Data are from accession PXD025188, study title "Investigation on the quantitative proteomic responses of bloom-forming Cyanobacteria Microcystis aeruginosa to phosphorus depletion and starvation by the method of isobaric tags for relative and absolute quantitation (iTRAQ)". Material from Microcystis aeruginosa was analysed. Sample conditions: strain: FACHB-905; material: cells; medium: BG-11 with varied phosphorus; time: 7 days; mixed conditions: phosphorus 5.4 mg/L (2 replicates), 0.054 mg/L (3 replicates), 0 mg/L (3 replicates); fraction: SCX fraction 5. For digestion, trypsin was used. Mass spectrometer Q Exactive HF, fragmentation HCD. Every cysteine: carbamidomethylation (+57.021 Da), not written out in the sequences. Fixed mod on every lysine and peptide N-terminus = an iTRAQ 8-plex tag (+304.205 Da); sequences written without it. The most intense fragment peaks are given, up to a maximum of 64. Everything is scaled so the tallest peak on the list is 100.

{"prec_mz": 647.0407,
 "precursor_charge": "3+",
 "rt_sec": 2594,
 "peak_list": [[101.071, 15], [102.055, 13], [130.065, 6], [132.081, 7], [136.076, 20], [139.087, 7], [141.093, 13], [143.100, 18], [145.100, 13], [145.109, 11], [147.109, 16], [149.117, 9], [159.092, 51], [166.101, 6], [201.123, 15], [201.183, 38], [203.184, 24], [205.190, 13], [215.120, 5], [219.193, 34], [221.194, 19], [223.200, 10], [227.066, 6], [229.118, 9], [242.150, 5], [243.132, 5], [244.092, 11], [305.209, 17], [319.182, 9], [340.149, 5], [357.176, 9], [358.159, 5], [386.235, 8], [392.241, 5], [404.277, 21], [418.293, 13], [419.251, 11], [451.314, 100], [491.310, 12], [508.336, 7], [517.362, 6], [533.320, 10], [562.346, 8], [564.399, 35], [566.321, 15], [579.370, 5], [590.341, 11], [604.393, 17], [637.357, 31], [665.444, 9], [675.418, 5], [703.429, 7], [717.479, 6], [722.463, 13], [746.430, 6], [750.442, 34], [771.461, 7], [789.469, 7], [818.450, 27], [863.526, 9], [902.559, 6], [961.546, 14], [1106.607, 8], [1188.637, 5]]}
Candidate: VEGIN[+0.9840]LEQWLK at M+1 (good, 90%)
Mods: deamidation on N5
Chemical formula: C75[13C]14H144N20[15N]2O25
Calculated mass: 1937.1083 Da
Share of listed intensity explained: 36%
Protein match: Serine/threonine protein kinase with WD40 repeats (MAE_17510, B0JW93)
Protein positions: 127-137
Order not fixed by the main ion series: L6-Q8
Identified fragments:
451.314: y1
564.399: y2
404.277: b1
533.320: b2
590.341: b3
703.429: b4
818.450: b5
1188.637: b8
562.346: a3
340.149: internal N[+0.9840]LE-H2O
358.159: internal N[+0.9840]LE
101.071: Imm-Q
102.055: Imm-E
159.092: Imm-W
305.209: cleaved tag